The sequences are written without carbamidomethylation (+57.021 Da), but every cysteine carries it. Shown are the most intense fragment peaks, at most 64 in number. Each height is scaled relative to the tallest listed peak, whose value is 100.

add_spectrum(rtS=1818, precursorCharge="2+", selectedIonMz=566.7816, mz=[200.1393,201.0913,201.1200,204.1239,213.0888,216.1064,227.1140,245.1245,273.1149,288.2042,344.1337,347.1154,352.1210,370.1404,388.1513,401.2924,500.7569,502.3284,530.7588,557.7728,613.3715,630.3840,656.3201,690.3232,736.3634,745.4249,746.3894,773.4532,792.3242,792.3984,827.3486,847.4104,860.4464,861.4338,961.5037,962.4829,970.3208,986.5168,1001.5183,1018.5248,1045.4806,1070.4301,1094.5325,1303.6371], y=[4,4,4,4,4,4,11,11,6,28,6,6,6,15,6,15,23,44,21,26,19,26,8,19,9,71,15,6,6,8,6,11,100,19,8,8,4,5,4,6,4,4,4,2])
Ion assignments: y2 +IR (288.2042), y3 +L (401.2924), y4 +T (502.3284), y5 +Q (630.3840), y6 +D (745.4249), y7 +D (860.4464), y8 +T (961.5037), y9 +G (1018.5248), b4 (273.1149), b5 +D (388.1513), y5-17 (613.3715), y9-18(2+) (500.7569), b5-18 (370.1404), b9-18 (827.3486), a4 (245.1245), prec-18(2+) (557.7728)
Top candidate: GGGTDDQTLIR
Est. probability: 0.99
Chemical formula: C45H77N15O19; Calculated monoisotopic mass: 1131.5520 Da; Precursor mass error: -3.0 ppm; Bonds covered: 8 of 10; Precursor neutral mass: 1131.549 Da; Residues the ladder does not order: I10-R11

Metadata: The specimen is from Oncorhynchus mykiss. The protease here was trypsin. The instrument in this experiment was TripleTOF 5600.